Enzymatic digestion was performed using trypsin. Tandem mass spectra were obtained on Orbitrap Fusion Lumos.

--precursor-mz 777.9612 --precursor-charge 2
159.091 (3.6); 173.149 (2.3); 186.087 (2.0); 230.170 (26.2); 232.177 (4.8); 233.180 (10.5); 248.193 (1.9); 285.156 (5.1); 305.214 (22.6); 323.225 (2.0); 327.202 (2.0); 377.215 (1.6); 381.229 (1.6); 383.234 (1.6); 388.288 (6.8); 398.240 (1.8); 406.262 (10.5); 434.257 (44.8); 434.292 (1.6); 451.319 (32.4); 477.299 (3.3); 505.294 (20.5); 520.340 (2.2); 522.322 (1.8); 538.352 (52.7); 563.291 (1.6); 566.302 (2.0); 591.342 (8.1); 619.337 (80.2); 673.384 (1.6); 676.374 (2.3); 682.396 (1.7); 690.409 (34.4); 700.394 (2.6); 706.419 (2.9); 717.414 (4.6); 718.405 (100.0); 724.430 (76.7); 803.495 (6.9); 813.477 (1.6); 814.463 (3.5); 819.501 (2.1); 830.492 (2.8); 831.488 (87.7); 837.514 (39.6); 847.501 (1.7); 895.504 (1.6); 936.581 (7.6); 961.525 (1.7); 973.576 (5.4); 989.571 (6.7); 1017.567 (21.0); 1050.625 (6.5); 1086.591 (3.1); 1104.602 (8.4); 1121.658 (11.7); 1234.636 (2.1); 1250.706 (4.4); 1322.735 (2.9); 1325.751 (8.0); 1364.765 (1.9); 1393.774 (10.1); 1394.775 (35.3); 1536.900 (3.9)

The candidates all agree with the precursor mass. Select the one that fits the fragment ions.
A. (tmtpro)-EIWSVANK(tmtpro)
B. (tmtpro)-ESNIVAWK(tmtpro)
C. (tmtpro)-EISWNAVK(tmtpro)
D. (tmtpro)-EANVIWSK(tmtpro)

Which one? D, (tmtpro)-EANVIWSK(tmtpro). Matched b and y ions per candidate: 4 for A, 5 for B, 4 for C and 14 for D.

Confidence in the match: 99%
Fragment ions: 451.319 y1 +K(tmtpro), 538.352 y2 +S, 724.430 y3 +W, 837.514 y4 +I, 936.581 y5 +V, 1050.625 y6 +N, 1121.658 y7 +A, 434.257 b1 +(tmtpro)-E, 505.294 b2 +A, 619.337 b3 +N, 718.405 b4 +V, 831.488 b5 +I, 1017.567 b6 +W, 1104.602 b7 +S, 434.292 y1-NH3, 520.340 y2-H2O, 706.419 y3-H2O, 819.501 y4-H2O, 700.394 b4-H2O, 813.477 b5-H2O, 814.463 b5-NH3, 1086.591 b7-H2O, 406.262 a1, 477.299 a2, 591.342 a3, 690.409 a4, 803.495 a5, 989.571 a6, 186.087 int AN, 285.156 int ANV, 327.202 int NVI, 398.240 int ANVI, 159.091 immonium W, 305.214 tag ion